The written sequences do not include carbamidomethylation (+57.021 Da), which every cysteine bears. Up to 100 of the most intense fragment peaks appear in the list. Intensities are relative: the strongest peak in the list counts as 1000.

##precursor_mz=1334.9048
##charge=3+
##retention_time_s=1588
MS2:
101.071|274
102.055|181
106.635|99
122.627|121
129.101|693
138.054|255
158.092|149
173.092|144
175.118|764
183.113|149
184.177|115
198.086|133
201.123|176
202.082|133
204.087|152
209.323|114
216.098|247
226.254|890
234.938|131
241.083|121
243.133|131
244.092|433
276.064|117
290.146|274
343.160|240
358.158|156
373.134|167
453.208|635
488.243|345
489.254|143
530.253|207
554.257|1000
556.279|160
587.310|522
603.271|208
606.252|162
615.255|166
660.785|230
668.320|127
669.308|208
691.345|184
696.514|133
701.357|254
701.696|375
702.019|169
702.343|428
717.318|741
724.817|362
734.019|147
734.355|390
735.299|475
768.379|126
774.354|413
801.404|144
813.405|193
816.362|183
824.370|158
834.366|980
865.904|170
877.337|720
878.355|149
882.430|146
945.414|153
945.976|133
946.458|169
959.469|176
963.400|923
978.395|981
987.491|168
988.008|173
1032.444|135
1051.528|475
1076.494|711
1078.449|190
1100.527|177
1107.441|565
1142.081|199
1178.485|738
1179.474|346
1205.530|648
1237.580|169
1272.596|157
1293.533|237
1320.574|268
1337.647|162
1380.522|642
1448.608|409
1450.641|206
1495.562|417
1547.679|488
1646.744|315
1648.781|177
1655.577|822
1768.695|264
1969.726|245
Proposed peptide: KCDTTEVELEDQVVTASQSNICDSDAETCYTYDR
ID confidence: 0.90
Modified residues: only the fixed ones
Mass error: +5.0 ppm
Share of listed intensity explained: 63%
Bond coverage: 24 of 33
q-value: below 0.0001
Residues whose order the peaks leave open: K1-T5, T15-Q18, S19-N20, S24-D25
Fragment matches:
| m/z | ion |
|---|---|
| 175.118 | y1 |
| 290.146 | y2 |
| 453.208 | y3 |
| 554.257 | y4 |
| 717.318 | y5 |
| 877.337 | y6 |
| 978.395 | y7 |
| 1107.441 | y8 |
| 1178.485 | y9 |
| 1380.522 | y11 |
| 1495.562 | y12 |
| 1655.577 | y13 |
| 1768.695 | y14 |
| 1969.726 | y16 |
| 606.252 | b5 |
| 735.299 | b6 |
| 834.366 | b7 |
| 963.400 | b8 |
| 1076.494 | b9 |
| 1205.530 | b10 |
| 603.271 | b10^2+ |
| 1320.574 | b11 |
| 660.785 | b11^2+ |
| 1448.608 | b12 |
| 724.817 | b12^2+ |
| 1547.679 | b13 |
| 774.354 | b13^2+ |
| 1646.744 | b14 |
| 158.092 | y1-17 |
| 816.362 | b7-18 |
| 945.414 | b8-18 |
| 865.904 | b15-17^2+ |
| 173.092 | TA internal |
| 183.113 | VT-18 internal |
| 198.086 | SQ-18 internal |
| 201.123 | VT internal |
| 202.082 | SN internal |
| 216.098 | SQ internal |
| 243.133 | EL internal |
| 244.092 | DQ internal |
| 276.064 | CD internal |
| 343.160 | DQV internal |
| 358.158 | EVE internal |
| 373.134 | EDQ internal |
| 101.071 | imm Q |
| 102.055 | imm E |

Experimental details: Digestion: trypsin. Note that the instrument was Orbitrap Exploris 480.